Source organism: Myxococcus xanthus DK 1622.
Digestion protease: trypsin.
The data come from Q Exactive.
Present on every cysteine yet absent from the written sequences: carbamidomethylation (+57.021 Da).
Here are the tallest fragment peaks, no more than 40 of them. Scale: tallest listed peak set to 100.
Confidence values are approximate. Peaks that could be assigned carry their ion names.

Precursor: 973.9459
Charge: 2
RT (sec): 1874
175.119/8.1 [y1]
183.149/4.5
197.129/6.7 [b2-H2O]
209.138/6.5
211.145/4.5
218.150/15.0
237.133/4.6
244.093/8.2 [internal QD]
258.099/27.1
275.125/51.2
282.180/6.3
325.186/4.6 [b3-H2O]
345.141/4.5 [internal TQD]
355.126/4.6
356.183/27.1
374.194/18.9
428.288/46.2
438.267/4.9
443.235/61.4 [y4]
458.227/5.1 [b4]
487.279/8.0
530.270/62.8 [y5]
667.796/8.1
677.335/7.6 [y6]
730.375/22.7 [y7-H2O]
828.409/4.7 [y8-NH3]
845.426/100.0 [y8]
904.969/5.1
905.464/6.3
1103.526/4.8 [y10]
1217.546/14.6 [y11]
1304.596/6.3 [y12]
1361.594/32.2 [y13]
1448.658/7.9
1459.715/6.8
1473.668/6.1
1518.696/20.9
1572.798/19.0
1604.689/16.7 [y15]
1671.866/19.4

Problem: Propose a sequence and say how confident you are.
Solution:
1. LTQDQGSNEEPAFSPNGR	99%

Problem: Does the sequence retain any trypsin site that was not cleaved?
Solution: None present.